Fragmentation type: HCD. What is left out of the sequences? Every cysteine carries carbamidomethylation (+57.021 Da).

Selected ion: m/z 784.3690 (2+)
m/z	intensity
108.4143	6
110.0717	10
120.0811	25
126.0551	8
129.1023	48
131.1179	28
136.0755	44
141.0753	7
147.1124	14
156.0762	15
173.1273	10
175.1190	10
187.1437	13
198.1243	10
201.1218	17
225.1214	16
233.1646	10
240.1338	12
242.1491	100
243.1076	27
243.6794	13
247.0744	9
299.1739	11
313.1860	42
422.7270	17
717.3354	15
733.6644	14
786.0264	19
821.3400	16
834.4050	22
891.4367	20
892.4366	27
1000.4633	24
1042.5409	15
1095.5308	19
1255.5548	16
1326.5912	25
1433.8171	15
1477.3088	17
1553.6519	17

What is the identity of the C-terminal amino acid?
It is histidine (H).

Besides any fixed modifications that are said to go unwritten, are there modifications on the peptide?
No, nothing to report.

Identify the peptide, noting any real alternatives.
LQACGFGPSFFLSH [99%]

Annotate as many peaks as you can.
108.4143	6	?
110.0717	10	imm. H
120.0811	25	imm. F
126.0551	8	?
129.1023	48	?
131.1179	28	?
136.0755	44	?
141.0753	7	?
147.1124	14	?
156.0762	15	y1
173.1273	10	int LS-CO
175.1190	10	?
187.1437	13	?
198.1243	10	?
201.1218	17	int LS
225.1214	16	b2-NH3
233.1646	10	?
240.1338	12	?
242.1491	100	b2
243.1076	27	y2
243.6794	13	?
247.0744	9	?
299.1739	11	?
313.1860	42	b3
422.7270	17	?
717.3354	15	?
733.6644	14	?
786.0264	19	?
821.3400	16	?
834.4050	22	y7
891.4367	20	y8
892.4366	27	?
1000.4633	24	?
1042.5409	15	?
1095.5308	19	y10
1255.5548	16	y11
1326.5912	25	y12
1433.8171	15	?
1477.3088	17	?
1553.6519	17	?

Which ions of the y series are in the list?
y1, y2, y7, y8, y10, y11 and y12.

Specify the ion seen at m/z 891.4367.
You are looking at y8 at m/z 891.4367, which corresponds to the last 8 residues (GPSFFLSH), charge 1+.